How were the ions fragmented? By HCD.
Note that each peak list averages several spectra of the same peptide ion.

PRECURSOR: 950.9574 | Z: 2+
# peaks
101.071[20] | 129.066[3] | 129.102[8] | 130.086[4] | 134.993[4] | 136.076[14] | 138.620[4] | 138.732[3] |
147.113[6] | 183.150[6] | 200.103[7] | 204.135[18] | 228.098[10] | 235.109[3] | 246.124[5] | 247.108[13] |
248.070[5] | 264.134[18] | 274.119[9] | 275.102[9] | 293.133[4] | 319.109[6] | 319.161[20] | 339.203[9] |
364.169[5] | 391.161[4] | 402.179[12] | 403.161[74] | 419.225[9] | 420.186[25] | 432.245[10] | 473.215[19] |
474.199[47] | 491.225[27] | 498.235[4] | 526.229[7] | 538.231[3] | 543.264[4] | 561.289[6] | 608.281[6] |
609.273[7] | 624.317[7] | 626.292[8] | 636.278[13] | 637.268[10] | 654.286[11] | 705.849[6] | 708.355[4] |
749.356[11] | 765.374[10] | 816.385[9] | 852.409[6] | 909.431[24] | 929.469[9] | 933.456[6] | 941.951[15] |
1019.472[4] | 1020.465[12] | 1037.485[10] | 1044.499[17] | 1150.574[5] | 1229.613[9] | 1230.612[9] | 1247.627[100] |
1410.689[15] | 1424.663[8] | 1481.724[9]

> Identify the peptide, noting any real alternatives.
QYQAYPIQGSGFELN[+0.9840]GK
ID confidence: near certain

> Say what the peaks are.
147.113: y1
204.135: y2
319.161: y3
432.245: y4
561.289: y5
708.355: y6
765.374: y7
852.409: y8
909.431: y9
1037.485: y10
1150.574: y11
1247.627: y12
624.317: y12^2
1410.689: y13
705.849: y13^2
1481.724: y14
420.186: b3
491.225: b4
654.286: b5
129.102: y1-H2O
130.086: y1-NH3
1019.472: y10-H2O
1020.465: y10-NH3
1229.613: y12-H2O
274.119: b2-H2O
275.102: b2-NH3
402.179: b3-H2O
403.161: b3-NH3
473.215: b4-H2O
474.199: b4-NH3
636.278: b5-H2O
637.268: b5-NH3
101.071: a1
264.134: a2
626.292: a5
941.951: precursor-H2O^2
200.103: internal-QA
235.109: internal-AY
339.203: internal-PIQ
526.229: internal-YQAY
136.076: Imm-Y
1230.612: y12-H2O 13C

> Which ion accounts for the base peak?
m/z 1247.627: y12, the last 12 residues (PIQGSGFELNGK), charge 1+.

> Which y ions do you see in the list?
y1, y2, y3, y4, y5, y6, y7, y8, y9, y10, y11, y12, y13 and y14.

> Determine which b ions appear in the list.
b3, b4 and b5.